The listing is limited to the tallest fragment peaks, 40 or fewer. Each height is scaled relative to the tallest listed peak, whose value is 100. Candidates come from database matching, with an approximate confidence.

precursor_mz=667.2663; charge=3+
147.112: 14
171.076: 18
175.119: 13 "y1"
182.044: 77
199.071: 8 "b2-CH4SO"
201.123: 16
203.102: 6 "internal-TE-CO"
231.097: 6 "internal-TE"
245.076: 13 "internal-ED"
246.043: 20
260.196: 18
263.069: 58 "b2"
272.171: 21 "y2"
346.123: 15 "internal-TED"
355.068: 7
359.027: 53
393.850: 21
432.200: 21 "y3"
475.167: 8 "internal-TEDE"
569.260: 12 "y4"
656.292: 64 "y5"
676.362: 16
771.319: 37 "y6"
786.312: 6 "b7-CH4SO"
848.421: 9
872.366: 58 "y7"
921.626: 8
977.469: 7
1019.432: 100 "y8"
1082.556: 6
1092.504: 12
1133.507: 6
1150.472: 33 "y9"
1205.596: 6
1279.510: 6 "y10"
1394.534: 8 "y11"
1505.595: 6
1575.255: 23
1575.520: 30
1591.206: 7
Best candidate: DM(ox)ITEDEMFTDSHC(cam)PR (very high, 99%)
Mods: oxidation on M2 and carbamidomethylation on C14; Formula: C80H122N22O32S3; Theoretical neutral mass: 1998.7758 Da; Mass error: +0.7 ppm; Measured neutral mass: 1998.777 Da

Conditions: Organism of origin: Schistosoma mansoni. Experimental condition: material: esophageal fragment of adult worm; time: adult, 45 days after mouse infection. The digest was prepared with trypsin. Instrument used: Q Exactive HF.